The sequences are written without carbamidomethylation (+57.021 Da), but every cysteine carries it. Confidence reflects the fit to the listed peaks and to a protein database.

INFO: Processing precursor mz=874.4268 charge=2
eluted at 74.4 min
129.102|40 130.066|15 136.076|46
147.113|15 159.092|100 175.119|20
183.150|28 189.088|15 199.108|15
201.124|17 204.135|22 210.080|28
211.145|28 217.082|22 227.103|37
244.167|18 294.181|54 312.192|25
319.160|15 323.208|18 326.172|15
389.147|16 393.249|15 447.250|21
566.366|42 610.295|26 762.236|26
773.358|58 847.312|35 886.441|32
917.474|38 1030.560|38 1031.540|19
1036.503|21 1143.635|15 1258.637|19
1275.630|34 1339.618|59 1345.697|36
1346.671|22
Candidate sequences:
1. SEWSDLLNDLQKDGK [99%]
Mods: none; Chemical formula: C75H118N20O28; Precursor error: -1.9 ppm; Share of listed intensity explained: 34%; Backbone bonds with an ion: 9 of 14; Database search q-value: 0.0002; Neutral mass: 1746.839 Da; Order not shown by the fragments: S1-E2, S4-D5, N8-Q11
Annotated peaks: 147.11 (y1), 204.14 (y2), 319.16 (y3), 447.25 (y4), 917.47 (y8), 1030.56 (y9), 1143.64 (y10), 1345.70 (y12), 217.08 (b2), 129.10 (y1-H2O), 189.09 (a2), 389.15 (internal WSD), 159.09 (immonium W)

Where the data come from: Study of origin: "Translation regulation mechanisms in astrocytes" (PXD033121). The analysed material came from Mus musculus. Enzymatic digestion was performed using trypsin. Mass spectrometer: Q Exactive HF. Fragmentation method: HCD.